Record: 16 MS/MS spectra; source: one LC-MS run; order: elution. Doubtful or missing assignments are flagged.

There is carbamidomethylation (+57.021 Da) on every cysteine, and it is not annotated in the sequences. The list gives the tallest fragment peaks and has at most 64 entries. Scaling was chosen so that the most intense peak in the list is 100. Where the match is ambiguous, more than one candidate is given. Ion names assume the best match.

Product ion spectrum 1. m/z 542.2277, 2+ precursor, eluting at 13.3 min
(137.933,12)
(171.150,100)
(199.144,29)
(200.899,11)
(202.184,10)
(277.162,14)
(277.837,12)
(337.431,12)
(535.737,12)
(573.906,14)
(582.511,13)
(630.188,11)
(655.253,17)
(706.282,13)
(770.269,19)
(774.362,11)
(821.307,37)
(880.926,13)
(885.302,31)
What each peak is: 655.253 is y5 | 770.269 is y6 | 885.302 is y7 | 199.144 is b2 | 706.282 is y6-CH4SO | 821.307 is y7-CH4SO | 171.150 is a2
Interpretation: VVDDFNNNM(+15.99) [45%]
Neutral mass: 1082.441 Da

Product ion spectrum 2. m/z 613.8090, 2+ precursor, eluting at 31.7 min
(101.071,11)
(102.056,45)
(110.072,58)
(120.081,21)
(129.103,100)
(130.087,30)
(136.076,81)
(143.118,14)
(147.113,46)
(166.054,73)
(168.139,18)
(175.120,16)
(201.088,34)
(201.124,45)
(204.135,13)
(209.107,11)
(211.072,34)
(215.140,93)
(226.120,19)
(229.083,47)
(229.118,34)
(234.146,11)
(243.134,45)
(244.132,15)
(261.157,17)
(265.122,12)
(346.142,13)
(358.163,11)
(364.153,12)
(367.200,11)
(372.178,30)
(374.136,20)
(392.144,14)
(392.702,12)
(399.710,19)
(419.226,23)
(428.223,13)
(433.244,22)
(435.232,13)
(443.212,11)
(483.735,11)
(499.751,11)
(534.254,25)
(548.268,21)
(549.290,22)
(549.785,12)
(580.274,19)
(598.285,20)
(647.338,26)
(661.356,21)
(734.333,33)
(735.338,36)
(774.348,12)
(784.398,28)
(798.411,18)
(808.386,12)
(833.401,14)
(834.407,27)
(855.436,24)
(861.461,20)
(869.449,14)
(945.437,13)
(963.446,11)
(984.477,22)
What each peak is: nothing assigned
Interpretation: unassigned
Neutral mass: 1225.603 Da

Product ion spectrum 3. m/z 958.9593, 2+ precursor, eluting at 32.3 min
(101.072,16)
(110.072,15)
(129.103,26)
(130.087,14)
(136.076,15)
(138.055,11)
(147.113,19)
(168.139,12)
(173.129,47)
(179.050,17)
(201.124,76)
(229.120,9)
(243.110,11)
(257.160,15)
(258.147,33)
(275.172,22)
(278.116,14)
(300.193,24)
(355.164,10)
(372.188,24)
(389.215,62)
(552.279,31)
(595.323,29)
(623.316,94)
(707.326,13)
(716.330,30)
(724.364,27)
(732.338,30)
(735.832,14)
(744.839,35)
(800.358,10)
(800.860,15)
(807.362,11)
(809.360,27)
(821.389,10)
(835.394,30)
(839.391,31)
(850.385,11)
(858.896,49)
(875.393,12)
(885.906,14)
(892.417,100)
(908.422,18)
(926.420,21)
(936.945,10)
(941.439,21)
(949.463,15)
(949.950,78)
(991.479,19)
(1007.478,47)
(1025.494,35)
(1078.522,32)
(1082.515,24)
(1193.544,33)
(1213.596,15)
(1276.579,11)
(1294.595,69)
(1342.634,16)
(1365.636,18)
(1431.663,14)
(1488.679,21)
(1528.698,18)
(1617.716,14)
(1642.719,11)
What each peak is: 147.113 is y1 | 1213.596 is y11 | 1342.634 is y12 | 908.422 is y17 2+ | 821.389 is b16 2+ | 885.906 is b17 2+ | 129.103 is y1-H2O | 130.087 is y1-NH3 | 258.147 is y2-H2O | 1082.515 is y9-NH3 | 800.358 is b9-H2O | 949.950 is parent-H2O 2+ | 110.072 is H immonium | 136.076 is Y immonium
Interpretation: TSSAQ(+0.98)VEGGVHSLHSYEK [40%]
Neutral mass: 1915.904 Da

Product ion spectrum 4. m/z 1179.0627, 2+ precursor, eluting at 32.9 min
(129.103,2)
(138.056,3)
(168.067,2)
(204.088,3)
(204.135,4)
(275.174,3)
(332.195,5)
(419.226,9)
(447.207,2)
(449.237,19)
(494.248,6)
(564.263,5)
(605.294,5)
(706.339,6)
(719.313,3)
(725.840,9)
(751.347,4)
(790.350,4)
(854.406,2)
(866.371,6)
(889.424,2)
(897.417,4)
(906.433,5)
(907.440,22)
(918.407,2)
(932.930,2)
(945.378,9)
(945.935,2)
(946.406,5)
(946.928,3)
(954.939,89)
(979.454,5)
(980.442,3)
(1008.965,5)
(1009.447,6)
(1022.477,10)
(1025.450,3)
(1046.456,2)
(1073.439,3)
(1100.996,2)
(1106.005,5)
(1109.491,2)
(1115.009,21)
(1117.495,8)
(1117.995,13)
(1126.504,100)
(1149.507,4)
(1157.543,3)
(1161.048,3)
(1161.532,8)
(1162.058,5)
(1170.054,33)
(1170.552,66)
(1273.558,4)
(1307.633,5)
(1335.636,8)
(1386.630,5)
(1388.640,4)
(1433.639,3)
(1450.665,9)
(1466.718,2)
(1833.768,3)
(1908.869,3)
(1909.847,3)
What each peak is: 204.135 is y2 | 449.237 is y5 | 564.263 is y6 | 1100.996 is y20 2+ | 494.248 is b4 | 751.347 is b6 | 907.440 is b7 | 1022.477 is b8 | 1335.636 is b11 | 1450.665 is b12 | 725.840 is b12 2+ | 790.350 is b13 2+ | 897.417 is b15 2+ | 1908.869 is b16 | 954.939 is b16 2+ | 1106.005 is b20 2+ | 129.103 is y1-H2O | 889.424 is b7-H2O | 1433.639 is b12-NH3 | 945.935 is b16-H2O 2+ | 1025.450 is b18-NH3 2+ | 1170.054 is parent-H2O 2+ | 1170.552 is parent-NH3 2+
Interpretation: RHAEQERDELADEITN(+0.98)SASGK [99%]
Monoisotopic mass: 2356.0891 Da
Protein: Myosin-10 (MYH10, P35580)
Position in protein: 1704-1724
Neutral mass: 2356.111 Da

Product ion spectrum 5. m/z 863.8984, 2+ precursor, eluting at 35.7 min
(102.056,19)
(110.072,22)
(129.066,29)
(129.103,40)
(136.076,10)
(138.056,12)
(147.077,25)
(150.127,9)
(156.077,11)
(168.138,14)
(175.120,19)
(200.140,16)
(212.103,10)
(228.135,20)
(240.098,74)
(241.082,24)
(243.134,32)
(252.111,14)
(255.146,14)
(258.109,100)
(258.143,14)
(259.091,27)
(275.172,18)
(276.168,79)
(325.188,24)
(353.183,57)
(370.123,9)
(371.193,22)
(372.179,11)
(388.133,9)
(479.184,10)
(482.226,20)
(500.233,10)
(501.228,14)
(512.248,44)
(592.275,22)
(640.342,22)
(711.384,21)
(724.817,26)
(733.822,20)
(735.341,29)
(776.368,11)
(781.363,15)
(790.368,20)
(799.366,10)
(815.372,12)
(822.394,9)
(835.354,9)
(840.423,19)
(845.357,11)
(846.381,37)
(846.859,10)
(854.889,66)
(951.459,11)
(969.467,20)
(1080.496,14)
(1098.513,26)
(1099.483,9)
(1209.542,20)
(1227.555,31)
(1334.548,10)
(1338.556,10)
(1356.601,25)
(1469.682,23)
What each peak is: 512.248 is y4 | 640.342 is y5 | 711.384 is y6 | 840.423 is y7 | 969.467 is y8 | 1098.513 is y9 | 1227.555 is y10 | 1356.601 is y11 | 1469.682 is y12 | 735.341 is y12 2+ | 799.366 is y13 2+ | 258.109 is b2 | 371.193 is b3 | 500.233 is b4 | 733.822 is b12 2+ | 790.368 is b13 2+ | 243.134 is y2-H2O | 951.459 is y8-H2O | 1080.496 is y9-H2O | 1209.542 is y10-H2O | 240.098 is b2-H2O | 241.082 is b2-NH3 | 353.183 is b3-H2O | 482.226 is b4-H2O | 724.817 is b12-H2O 2+ | 781.363 is b13-H2O 2+ | 102.056 is a1 | 854.889 is parent-H2O 2+ | 200.140 is AK internal | 228.135 is NL internal | 252.111 is HN internal | 259.091 is EE internal | 370.123 is EEE-H2O internal | 372.179 is LEE internal | 388.133 is EEE internal | 110.072 is H immonium
Interpretation: EQLEEEEEAKHNLE [99%]
Monoisotopic mass: 1725.7693 Da
Protein: Myosin-9 (MYH9, P35579)
Position in protein: 1343-1356
Neutral mass: 1725.782 Da
Specificity: one end was not made by the enzyme

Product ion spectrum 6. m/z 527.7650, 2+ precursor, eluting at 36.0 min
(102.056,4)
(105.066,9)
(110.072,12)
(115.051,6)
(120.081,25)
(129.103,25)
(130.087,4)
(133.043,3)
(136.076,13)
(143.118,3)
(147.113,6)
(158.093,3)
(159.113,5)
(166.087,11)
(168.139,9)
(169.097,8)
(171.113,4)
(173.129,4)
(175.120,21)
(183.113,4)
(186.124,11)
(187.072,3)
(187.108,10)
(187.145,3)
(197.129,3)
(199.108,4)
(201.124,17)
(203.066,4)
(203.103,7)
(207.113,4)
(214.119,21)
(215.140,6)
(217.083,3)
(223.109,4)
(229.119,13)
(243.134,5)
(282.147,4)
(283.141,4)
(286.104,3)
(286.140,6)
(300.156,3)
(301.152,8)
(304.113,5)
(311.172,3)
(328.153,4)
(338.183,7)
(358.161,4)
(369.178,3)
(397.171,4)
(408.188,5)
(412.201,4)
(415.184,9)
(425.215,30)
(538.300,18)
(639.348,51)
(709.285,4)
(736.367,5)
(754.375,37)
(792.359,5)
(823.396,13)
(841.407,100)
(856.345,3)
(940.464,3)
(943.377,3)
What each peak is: 175.120 is y1 | 338.183 is y2 | 425.215 is y3 | 538.300 is y4 | 639.348 is y5 | 754.375 is y6 | 841.407 is y7 | 115.051 is b2 | 214.119 is b3 | 301.152 is b4 | 158.093 is y1-NH3 | 408.188 is y3-NH3 | 311.172 is y5-H2O 2+ | 736.367 is y6-H2O | 369.178 is y6-NH3 2+ | 823.396 is y7-H2O | 412.201 is y7-H2O 2+ | 283.141 is b4-H2O | 186.124 is a3 | 159.113 is VS-CO internal | 169.097 is VS-H2O internal | 173.129 is IS-CO internal | 183.113 is IS-H2O internal | 187.108 is VS internal | 187.145 is TI-CO internal | 197.129 is TI-H2O internal | 201.124 is IS internal | 203.066 is SD internal | 215.140 is TI internal | 217.083 is DT internal | 286.104 is SDT-H2O internal | 304.113 is SDT internal | 136.076 is Y immonium
Interpretation: GGVSDTISYR [99%]
Monoisotopic mass: 1053.5091 Da
Protein: Allograft inflammatory factor 1-like (AIF1L, Q9BQI0)
Position in protein: 97-106
Neutral mass: 1053.515 Da
Specificity: one end was not made by the enzyme

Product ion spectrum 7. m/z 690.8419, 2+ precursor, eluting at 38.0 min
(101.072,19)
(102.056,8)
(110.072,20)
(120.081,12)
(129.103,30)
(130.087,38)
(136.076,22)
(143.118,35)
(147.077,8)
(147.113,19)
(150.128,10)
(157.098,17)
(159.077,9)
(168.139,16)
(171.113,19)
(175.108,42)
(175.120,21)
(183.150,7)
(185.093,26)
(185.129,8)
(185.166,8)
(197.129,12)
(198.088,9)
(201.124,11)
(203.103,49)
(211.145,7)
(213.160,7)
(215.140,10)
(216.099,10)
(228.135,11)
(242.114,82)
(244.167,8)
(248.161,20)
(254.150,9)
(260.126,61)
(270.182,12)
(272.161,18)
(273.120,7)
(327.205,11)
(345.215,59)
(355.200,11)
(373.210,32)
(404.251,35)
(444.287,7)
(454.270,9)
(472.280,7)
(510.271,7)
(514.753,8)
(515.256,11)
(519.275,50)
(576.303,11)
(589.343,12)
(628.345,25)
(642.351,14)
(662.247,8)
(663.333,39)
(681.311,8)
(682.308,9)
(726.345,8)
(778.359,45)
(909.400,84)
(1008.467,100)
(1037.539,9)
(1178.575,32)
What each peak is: 909.400 is y7 | 1008.467 is y8 | 159.077 is b2 | 260.126 is b3 | 373.210 is b4 | 472.280 is b5 | 242.114 is b3-H2O | 355.200 is b4-H2O | 454.270 is b5-H2O | 345.215 is a4 | 444.287 is a5 | 254.150 is GTL-H2O internal | 272.161 is GTL internal | 102.056 is E immonium | 120.081 is F immonium
Interpretation: TGTLVEEAFWID [50%]
Neutral mass: 1379.669 Da

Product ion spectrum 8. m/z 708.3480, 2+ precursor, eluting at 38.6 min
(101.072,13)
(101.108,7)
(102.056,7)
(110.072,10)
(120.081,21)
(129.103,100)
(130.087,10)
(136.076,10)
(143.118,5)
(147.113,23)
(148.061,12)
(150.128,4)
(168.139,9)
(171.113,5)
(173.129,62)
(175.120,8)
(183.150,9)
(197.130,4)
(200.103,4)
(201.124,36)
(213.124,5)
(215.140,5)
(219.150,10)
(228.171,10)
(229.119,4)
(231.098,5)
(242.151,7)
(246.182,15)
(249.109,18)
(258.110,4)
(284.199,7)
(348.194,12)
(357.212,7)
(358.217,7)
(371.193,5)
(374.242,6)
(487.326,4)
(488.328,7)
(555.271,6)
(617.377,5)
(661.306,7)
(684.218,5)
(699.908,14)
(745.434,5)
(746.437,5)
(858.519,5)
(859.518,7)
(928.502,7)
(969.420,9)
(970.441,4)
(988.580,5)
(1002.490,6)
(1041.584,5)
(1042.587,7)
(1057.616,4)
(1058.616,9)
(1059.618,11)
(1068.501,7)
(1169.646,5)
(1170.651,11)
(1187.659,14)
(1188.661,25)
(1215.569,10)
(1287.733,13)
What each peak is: 148.061 is y1 | 249.109 is y2 | 661.306 is y6 | 1068.501 is y10 | 1215.569 is y11 | 201.124 is b2 | 348.194 is b3 | 231.098 is y2-H2O | 173.129 is a2 | 102.056 is E immonium | 110.072 is H immonium | 120.081 is F immonium
Interpretation: TVFVGNHPVSETE [99%]
Monoisotopic mass: 1414.6729 Da
Protein: Phospholipid-transporting ATPase IG (ATP11C, Q8NB49)
Position in protein: 24-36
Neutral mass: 1414.681 Da
Specificity: one end was not made by the enzyme

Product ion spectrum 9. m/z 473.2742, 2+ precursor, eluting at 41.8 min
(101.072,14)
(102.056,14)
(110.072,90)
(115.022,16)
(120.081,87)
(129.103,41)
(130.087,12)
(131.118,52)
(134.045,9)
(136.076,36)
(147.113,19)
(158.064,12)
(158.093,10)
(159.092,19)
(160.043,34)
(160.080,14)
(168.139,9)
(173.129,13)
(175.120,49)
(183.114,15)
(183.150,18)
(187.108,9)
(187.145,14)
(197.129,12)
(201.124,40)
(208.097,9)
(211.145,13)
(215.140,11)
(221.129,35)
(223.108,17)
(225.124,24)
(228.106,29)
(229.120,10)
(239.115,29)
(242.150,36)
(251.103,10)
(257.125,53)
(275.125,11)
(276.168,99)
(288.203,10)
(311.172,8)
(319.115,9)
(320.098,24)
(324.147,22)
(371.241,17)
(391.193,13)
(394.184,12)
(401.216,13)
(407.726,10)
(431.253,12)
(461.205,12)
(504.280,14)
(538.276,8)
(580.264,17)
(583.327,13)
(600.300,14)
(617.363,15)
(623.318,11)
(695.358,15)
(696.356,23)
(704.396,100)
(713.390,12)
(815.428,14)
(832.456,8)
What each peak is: 175.120 is y1 | 276.168 is y2 | 391.193 is y3 | 504.280 is y4 | 617.363 is y5 | 704.396 is y6 | 832.456 is y7 | 242.150 is b2 | 158.093 is y1-NH3 | 815.428 is y7-NH3 | 407.726 is y7-H2O 2+ | 225.124 is b2-NH3 | 311.172 is b3-H2O | 101.072 is Q immonium
Interpretation: LQSLLDTR [99%]
Monoisotopic mass: 944.5291 Da
Protein: Protein flightless-1 homolog (FLII, Q13045)
Position in protein: 766-773
Neutral mass: 944.534 Da
Specificity: one end was not made by the enzyme

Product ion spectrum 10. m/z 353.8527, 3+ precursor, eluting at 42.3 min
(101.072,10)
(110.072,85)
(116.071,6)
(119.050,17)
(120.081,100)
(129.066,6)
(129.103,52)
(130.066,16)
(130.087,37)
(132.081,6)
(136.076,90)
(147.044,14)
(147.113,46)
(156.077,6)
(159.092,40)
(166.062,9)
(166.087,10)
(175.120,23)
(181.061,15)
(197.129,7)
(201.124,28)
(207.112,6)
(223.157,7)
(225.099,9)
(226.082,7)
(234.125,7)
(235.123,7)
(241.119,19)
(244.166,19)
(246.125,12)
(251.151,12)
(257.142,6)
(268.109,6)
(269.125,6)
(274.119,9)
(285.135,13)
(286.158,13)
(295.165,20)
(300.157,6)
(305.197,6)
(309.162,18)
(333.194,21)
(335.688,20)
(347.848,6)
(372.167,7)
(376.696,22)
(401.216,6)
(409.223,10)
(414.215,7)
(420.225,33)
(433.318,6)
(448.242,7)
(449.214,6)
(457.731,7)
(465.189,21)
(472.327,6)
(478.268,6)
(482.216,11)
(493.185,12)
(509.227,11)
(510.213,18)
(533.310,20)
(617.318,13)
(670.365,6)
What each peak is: 147.113 is y1 | 333.194 is y2 | 420.225 is y3 | 533.310 is y4 | 670.365 is y5 | 335.688 is y5 2+ | 409.223 is y6 2+ | 129.103 is y1-H2O | 130.087 is y1-NH3 | 457.731 is y7-NH3 2+ | 225.099 is b2-H2O | 226.082 is b2-NH3 | 372.167 is b3-H2O | 509.227 is b4-H2O | 510.213 is b4-NH3 | 101.072 is a1 | 347.848 is parent-H2O 3+ | 201.124 is IS internal | 223.157 is HI-CO internal | 246.125 is SW-CO internal | 251.151 is HI internal | 257.142 is FH-CO internal | 274.119 is SW internal | 285.135 is FH internal | 110.072 is H immonium | 120.081 is F immonium | 159.092 is W immonium
Interpretation: QNFHISWK [99%]
Monoisotopic mass: 1058.5298 Da
Neutral mass: 1058.536 Da
Specificity: one end was not made by the enzyme

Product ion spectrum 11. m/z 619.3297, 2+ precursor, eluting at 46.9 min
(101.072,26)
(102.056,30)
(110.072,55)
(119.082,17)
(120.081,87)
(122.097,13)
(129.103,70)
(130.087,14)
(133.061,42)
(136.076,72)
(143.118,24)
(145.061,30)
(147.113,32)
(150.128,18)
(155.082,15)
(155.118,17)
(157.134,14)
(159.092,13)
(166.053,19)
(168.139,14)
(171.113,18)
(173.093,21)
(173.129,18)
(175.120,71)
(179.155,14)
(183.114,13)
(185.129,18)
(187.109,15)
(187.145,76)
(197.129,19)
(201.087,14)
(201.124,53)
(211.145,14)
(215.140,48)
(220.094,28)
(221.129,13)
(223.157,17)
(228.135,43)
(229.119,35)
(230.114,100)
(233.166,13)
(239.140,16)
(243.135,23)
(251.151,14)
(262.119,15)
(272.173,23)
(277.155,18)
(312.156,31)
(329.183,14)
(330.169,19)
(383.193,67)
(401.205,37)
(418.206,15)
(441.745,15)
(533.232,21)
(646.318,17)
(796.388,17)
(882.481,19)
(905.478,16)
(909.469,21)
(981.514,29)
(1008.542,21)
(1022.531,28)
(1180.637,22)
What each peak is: 175.120 is y1 | 796.388 is y6 | 909.469 is y7 | 329.183 is b3 | 183.114 is b2-NH3 | 312.156 is b3-NH3 | 277.155 is b5-H2O 2+ | 102.056 is E immonium | 136.076 is Y immonium
Interpretation: KAEIELEYSR [45%]; else TQVIEISEYR [10%]
Different peptides fit this precursor.
Neutral mass: 1236.645 Da

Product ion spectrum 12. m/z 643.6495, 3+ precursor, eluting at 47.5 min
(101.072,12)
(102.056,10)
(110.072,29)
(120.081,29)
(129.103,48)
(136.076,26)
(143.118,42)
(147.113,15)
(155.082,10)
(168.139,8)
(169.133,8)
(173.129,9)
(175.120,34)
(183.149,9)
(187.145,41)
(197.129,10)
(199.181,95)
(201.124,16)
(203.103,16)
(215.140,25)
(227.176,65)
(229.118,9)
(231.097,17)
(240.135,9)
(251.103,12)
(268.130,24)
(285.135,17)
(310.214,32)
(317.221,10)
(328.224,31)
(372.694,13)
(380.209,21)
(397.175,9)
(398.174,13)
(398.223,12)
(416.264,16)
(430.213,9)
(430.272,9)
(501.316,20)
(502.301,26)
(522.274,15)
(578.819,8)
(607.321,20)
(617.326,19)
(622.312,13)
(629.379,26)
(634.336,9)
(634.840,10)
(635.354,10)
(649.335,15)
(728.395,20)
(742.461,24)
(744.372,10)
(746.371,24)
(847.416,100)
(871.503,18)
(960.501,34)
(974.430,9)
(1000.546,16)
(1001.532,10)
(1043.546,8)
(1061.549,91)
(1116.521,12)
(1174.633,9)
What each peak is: 175.120 is y1 | 607.321 is y5 | 744.372 is y6 | 372.694 is y6 2+ | 430.213 is y7 2+ | 974.430 is y8 | 649.335 is y11 2+ | 155.082 is b2 | 622.312 is parent-CH4SO 3+ | 110.072 is H immonium | 120.081 is F immonium
Interpretation: (+26.02)-AGSM(+15.99)KDPLLDDHGDFIR [35%]
Neutral mass: 1927.927 Da

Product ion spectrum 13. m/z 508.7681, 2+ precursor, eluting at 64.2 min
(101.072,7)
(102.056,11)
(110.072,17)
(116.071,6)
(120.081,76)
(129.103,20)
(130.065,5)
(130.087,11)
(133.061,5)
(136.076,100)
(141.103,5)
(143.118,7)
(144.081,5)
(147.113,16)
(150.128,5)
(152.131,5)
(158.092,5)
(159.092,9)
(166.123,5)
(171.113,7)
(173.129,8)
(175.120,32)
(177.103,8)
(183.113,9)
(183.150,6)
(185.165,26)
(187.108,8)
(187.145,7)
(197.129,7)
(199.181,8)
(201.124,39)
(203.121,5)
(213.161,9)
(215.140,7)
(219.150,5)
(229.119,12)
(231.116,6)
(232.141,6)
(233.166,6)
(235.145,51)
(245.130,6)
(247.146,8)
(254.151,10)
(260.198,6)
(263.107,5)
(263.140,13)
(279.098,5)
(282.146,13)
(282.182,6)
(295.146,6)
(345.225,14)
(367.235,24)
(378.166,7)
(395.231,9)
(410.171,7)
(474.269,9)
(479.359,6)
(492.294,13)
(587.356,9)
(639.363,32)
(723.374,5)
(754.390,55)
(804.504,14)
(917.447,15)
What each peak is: 175.120 is y1 | 232.141 is y2 | 345.225 is y3 | 492.294 is y4 | 639.363 is y5 | 754.390 is y6 | 917.447 is y7 | 263.140 is b2 | 378.166 is b3 | 158.092 is y1-NH3 | 245.130 is b2-H2O | 235.145 is a2 | 143.118 is IG-CO internal | 171.113 is IG internal | 279.098 is YD internal | 295.146 is FF internal | 410.171 is DFF internal | 120.081 is F immonium | 136.076 is Y immonium
Interpretation: VYDFFIGR [99%]
Monoisotopic mass: 1015.5127 Da
Protein: Delta(14)-sterol reductase LBR (LBR, Q14739)
Position in protein: 365-372
Neutral mass: 1015.522 Da
Specificity: one end was not made by the enzyme

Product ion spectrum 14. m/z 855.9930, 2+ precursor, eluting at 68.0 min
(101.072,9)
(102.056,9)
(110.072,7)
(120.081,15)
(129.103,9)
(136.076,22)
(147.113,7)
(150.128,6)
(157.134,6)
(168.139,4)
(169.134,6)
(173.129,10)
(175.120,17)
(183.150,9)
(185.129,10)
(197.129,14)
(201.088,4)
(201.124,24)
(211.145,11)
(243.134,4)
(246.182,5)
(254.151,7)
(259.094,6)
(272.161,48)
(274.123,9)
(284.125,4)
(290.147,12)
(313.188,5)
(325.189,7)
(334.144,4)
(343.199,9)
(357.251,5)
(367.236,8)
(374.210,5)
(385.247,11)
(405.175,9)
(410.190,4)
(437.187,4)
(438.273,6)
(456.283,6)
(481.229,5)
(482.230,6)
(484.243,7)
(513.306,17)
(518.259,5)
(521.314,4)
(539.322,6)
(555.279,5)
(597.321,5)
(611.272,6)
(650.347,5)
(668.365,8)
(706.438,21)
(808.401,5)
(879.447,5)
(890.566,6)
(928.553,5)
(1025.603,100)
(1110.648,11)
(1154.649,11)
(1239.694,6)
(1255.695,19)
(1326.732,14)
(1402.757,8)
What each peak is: 175.120 is y1 | 928.553 is y8 | 1025.603 is y9 | 513.306 is y9 2+ | 1154.649 is y10 | 1255.695 is y11 | 1326.732 is y12 | 201.124 is b2 | 272.161 is b3 | 385.247 is b4 | 456.283 is b5 | 254.151 is b3-H2O | 367.236 is b4-H2O | 438.273 is b5-H2O | 539.322 is b6-H2O | 668.365 is b7-H2O | 173.129 is a2 | 357.251 is a4 | 157.134 is LA-CO internal | 185.129 is LA internal | 102.056 is E immonium
Interpretation: SLALATEPPTESLLLR [99%]
Monoisotopic mass: 1709.9564 Da
Neutral mass: 1709.971 Da
Specificity: one end was not made by the enzyme

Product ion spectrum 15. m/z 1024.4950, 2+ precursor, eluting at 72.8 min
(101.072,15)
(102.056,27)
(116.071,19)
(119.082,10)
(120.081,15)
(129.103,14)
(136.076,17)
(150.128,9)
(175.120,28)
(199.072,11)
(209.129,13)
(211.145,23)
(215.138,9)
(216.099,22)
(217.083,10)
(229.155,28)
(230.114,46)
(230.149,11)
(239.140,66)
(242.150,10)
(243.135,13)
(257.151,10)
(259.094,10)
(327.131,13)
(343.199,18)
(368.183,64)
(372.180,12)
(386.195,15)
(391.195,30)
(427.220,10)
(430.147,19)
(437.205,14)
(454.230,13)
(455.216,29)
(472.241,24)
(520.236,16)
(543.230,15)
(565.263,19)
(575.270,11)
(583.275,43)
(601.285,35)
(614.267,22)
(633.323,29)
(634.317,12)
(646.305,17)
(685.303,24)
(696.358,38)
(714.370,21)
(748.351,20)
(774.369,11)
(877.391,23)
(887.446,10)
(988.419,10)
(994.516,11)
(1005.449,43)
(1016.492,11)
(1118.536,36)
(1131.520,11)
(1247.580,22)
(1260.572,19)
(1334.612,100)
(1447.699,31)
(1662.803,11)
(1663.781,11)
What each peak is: 175.120 is y1 | 391.195 is y3 | 520.236 is y4 | 633.323 is y5 | 748.351 is y6 | 877.391 is y7 | 1005.449 is y8 | 1118.536 is y9 | 1247.580 is y10 | 1334.612 is y11 | 1447.699 is y12 | 1662.803 is y14 | 257.151 is b2 | 386.195 is b3 | 601.285 is b5 | 714.370 is b6 | 988.419 is y8-NH3 | 239.140 is b2-H2O | 368.183 is b3-H2O | 455.216 is b4-H2O | 583.275 is b5-H2O | 696.358 is b6-H2O | 116.071 is a1 | 229.155 is a2 | 199.072 is ES-H2O internal | 215.138 is LE-CO internal | 216.099 is SQ internal | 217.083 is ES internal | 242.150 is QI internal | 243.135 is LE internal | 101.072 is Q immonium | 102.056 is E immonium
Interpretation: E(+14.02)LESQISELQEDLESER [85%]
Monoisotopic mass: 2046.9593 Da
Protein: Myosin-9 (MYH9, P35579)
Position in protein: 1108-1124
Neutral mass: 2046.975 Da

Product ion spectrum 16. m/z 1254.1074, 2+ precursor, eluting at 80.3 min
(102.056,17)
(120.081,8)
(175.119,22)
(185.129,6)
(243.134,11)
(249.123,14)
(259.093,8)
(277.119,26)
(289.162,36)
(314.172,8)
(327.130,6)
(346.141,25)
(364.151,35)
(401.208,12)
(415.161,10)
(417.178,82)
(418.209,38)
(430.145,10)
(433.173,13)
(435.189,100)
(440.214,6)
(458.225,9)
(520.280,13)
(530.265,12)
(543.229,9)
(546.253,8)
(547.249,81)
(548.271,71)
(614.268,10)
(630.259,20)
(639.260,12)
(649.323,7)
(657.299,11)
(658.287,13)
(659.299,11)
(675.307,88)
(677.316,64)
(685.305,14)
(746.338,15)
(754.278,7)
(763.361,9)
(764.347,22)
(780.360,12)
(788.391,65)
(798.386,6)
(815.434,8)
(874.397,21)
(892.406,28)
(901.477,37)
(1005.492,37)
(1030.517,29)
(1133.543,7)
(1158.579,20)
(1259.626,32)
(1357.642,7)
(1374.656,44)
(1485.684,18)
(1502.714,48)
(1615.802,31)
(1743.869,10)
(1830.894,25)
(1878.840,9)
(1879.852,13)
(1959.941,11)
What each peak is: nothing assigned
Interpretation: unassigned
Neutral mass: 2506.200 Da

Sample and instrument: Species sampled: Homo sapiens. The sample: strain: SK-MEL-103; material: cells; treatment: bait: FLAG-S-NRAS Q61R; extract: tandem affinity purification (anti-FLAG then S-protein). Proteins were cut into peptides with trypsin. Acquisition: HCD on Q Exactive.